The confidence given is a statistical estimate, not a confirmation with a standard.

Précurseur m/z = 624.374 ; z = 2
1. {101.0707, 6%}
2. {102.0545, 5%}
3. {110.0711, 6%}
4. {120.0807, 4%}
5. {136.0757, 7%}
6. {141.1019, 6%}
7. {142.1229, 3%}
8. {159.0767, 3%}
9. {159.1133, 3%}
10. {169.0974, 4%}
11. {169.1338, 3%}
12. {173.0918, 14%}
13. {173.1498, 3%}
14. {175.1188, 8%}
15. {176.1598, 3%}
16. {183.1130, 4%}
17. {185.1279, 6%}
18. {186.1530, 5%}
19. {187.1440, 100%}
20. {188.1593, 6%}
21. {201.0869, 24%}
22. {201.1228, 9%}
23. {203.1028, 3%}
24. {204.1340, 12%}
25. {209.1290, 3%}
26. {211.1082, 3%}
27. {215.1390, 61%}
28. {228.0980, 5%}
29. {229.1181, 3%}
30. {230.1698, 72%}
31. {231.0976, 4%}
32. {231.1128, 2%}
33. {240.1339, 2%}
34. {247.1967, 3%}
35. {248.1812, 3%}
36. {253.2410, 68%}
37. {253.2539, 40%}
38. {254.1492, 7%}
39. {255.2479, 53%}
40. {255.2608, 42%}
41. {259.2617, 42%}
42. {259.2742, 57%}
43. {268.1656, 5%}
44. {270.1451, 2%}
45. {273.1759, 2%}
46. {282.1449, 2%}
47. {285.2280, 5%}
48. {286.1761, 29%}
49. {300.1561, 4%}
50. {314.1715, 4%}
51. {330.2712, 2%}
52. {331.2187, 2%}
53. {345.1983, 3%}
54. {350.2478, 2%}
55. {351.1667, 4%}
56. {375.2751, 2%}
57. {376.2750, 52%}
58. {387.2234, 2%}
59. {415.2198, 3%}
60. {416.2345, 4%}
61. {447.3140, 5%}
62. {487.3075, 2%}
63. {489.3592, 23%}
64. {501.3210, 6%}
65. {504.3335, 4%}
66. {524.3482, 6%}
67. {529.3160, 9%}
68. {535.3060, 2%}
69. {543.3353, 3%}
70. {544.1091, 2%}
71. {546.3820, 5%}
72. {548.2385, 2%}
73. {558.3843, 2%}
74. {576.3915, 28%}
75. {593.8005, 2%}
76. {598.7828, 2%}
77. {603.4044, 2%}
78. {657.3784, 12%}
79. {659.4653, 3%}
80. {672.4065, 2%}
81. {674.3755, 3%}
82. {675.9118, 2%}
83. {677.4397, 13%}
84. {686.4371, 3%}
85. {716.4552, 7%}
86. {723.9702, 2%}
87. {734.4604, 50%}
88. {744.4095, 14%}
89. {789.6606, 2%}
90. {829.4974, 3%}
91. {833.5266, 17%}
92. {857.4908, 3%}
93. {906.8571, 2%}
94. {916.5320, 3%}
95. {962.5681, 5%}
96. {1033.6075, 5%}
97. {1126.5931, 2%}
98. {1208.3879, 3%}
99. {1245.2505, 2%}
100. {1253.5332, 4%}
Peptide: TLAEVGTSIK[TMT6plex] (confidence 99%)
Share of listed intensity explained: 44%; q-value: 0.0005; Source protein: Cathepsin D (MGAL_10B023626, A0A8B6D4C8); Species: Mytilus galloprovincialis
Peak assignments:
376.2750 → y1
489.3592 → y2
576.3915 → y3
677.4397 → y4
734.4604 → y5
833.5266 → y6
962.5681 → y7
1033.6075 → y8
215.1390 → b2
286.1761 → b3
415.2198 → b4
558.3843 → y3-H2O
716.4552 → y5-H2O
268.1656 → b3-H2O
187.1440 → a2
387.2234 → a4
282.1449 → int(AEV-H2O)
300.1561 → int(AEV)
314.1715 → int(LAE)
102.0545 → immonium E
230.1698 → intact tag

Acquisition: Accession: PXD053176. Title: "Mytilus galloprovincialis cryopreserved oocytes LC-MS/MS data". Material from Mytilus galloprovincialis was analysed. The study tests how two cryoprotectants, dimethyl sulfoxide and ethylene glycol, affect Mediterranean mussel oocytes, either alone with flash freezing or followed by monitored slow freezing, against seawater controls. Oocytes from four females were split into five treatments. The 20 samples were TMT-labelled and pooled, so each run holds a mix of conditions. The sample: material: oocytes; multiplexed conditions: seawater control, DMSO 1.5 M, ethylene glycol 1.5 M, each cryoprotectant with flash freezing or monitored slow freezing; fraction: 3. Digestion of the proteins employed trypsin. MS instrument: LTQ Orbitrap Elite.